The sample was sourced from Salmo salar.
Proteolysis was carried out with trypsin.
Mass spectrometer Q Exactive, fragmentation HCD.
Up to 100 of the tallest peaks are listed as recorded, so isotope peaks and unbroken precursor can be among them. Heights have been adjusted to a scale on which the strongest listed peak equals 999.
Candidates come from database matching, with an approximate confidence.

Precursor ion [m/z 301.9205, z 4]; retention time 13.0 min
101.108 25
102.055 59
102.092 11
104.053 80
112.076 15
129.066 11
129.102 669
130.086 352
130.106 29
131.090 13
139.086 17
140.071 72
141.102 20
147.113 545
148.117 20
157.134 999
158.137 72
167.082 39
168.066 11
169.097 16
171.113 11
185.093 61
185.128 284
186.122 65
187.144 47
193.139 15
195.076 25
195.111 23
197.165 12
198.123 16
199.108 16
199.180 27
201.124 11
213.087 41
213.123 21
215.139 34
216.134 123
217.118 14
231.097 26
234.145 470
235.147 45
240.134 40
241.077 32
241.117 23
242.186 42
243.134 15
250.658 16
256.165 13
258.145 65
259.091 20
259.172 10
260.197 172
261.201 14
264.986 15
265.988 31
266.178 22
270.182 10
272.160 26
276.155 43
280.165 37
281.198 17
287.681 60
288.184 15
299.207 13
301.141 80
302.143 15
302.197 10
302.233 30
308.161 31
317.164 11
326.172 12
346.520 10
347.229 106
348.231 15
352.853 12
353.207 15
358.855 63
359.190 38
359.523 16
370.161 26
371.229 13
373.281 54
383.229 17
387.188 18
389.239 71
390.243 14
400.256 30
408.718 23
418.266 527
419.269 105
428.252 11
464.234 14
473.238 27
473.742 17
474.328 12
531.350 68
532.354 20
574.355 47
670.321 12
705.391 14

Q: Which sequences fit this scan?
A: LKEEMGKLEK 0.99

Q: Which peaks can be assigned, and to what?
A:
* 101.108 = imm(K)
* 102.055 = imm(E)
* 104.053 = imm(M)
* 129.102 = y1-H2O+
* 130.086 = y1-NH3+
* 130.106 = y1-H2O+ M+1
* 131.090 = y1-NH3+ M+1
* 147.113 = y1+
* 148.117 = y1+ M+1
* 242.186 = b2+
* 250.658 = y4-NH3++
* 258.145 = y2-H2O+
* 259.172 = y4++
* 276.155 = y2+
* 287.681 = y5++
* 288.184 = y5++ M+1
* 299.207 = int. GKL
* 317.164 = int. MGK
* 371.229 = b3+
* 387.188 = int. KEE
* 389.239 = y3+
* 390.243 = y3+ M+1
* 408.718 = b7++
* 428.252 = int. GKLE
* 473.238 = y8-H2O++
* 473.742 = y8-H2O++ M+1
* 574.355 = y5+
* 670.321 = b6-H2O+
* 705.391 = y6+

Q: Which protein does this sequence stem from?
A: Olfactomedin-4 (LOC106573648, A0A1S3MMF4), residues 137 to 146.

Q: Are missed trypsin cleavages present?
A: Missed cleavage count: 2; located after K2 and K7.

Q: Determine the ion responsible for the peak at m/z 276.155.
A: Peak at m/z 276.155, assigned y2+: the last 2 residues (EK), charge 1+.